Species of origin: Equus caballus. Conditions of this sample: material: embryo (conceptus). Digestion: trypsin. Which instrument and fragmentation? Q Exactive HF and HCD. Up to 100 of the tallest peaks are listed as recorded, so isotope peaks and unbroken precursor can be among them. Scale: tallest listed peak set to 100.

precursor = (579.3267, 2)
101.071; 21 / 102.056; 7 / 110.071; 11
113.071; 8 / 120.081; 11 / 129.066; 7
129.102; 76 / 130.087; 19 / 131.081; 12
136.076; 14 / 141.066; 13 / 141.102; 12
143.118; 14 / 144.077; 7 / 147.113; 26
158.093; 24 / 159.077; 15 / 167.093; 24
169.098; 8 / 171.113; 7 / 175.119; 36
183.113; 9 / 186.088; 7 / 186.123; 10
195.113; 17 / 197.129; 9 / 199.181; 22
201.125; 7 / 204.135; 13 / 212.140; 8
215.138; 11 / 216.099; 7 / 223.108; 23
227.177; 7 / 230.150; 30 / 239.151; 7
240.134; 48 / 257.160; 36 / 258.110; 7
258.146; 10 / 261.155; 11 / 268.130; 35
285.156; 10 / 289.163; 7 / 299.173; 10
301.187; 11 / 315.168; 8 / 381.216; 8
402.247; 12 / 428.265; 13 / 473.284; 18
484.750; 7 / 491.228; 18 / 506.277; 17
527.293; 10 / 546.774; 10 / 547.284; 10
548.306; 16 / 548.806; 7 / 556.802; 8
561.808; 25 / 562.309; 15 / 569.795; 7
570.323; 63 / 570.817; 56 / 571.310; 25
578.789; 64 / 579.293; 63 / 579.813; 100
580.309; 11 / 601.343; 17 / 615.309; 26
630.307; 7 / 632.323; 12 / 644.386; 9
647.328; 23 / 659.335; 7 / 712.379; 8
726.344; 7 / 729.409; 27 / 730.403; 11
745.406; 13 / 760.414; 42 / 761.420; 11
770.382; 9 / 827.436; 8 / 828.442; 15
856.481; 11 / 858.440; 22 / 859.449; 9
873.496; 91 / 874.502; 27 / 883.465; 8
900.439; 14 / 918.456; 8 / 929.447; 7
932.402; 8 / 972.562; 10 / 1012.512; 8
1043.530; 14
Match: [+57.0215]-QVLIRPC[+57.0215]SK
Estimated probability: 0.85
Other contenders: other (0.15)
Modified residues: carbamidomethylation on the N-terminus and carbamidomethylation on C7 | Elemental formula: C49H88N16O14S | Calculated monoisotopic mass: 1156.6387 Da | Precursor mass error: +0.2 ppm | Bond coverage: 6 of 8 | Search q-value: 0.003 | Source protein: 40S ribosomal protein S15a (RPS15A, F7BLU1) | Organism: Equus caballus | Residues whose order the peaks leave open: P6-S8
Fragment matches: 147.113 is y1 | 491.228 is y4 | 647.328 is y5 | 760.414 is y6 | 873.496 is y7 | 972.562 is y8 | 186.088 is b1 | 285.156 is b2 | 506.277 is b8^2 | 129.102 is y1-H2O | 130.087 is y1-NH3 | 630.307 is y5-NH3 | 315.168 is y5-H2O^2 | 856.481 is y7-NH3 | 268.130 is b2-NH3 | 381.216 is b3-NH3 | 158.093 is a1 | 257.160 is a2 | 570.323 is prec-H2O^2 | 570.817 is prec-NH3^2 | 101.071 is imm. Q | 761.420 is y6+i | 874.502 is y7+i